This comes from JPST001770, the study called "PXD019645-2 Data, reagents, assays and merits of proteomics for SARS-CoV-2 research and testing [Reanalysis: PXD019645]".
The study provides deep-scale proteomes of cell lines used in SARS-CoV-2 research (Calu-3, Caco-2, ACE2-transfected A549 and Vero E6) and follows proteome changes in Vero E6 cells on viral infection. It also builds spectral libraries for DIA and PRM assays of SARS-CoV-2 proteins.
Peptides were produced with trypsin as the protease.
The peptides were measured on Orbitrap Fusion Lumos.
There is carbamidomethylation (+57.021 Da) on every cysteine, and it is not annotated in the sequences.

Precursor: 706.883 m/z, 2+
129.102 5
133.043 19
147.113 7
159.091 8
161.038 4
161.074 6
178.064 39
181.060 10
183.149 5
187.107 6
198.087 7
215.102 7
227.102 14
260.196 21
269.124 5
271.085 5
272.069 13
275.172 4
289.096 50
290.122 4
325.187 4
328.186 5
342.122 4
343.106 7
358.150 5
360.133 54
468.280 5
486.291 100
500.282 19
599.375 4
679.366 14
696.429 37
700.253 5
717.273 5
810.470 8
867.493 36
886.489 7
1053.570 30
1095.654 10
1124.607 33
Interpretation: DVIAQCILPQAGK
Match confidence: 0.90
Other possibilities: none
Modifications: only the fixed ones | Intensity explained: 12% | Residues whose order the peaks leave open: D1-V2, A4-L8, P9-Q10, A11-G12
Fragment matches: y1-H2O = 129.102; immonium C(cam) = 133.043; y1 = 147.113; a2 = 187.107; b2 = 215.102; y3 = 275.172; b3 = 328.186; y5 = 500.282